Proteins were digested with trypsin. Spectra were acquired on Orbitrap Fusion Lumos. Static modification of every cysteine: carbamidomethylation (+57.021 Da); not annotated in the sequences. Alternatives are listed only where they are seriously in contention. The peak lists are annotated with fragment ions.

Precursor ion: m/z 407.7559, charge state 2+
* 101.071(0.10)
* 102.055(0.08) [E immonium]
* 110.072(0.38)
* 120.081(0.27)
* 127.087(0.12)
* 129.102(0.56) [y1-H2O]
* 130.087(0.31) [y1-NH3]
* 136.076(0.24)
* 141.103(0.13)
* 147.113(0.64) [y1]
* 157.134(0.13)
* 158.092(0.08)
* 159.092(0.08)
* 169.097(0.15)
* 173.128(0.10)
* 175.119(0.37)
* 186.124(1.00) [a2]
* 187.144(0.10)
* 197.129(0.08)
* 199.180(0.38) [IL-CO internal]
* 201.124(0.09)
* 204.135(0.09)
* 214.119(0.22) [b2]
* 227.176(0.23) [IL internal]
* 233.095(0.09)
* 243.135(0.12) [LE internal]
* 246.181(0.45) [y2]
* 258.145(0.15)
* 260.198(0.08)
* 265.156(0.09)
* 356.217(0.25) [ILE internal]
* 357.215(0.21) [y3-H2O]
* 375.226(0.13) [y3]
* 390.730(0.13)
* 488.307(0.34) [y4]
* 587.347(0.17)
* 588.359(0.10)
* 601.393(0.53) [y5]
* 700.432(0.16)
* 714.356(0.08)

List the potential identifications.
NVILEVK (0.99)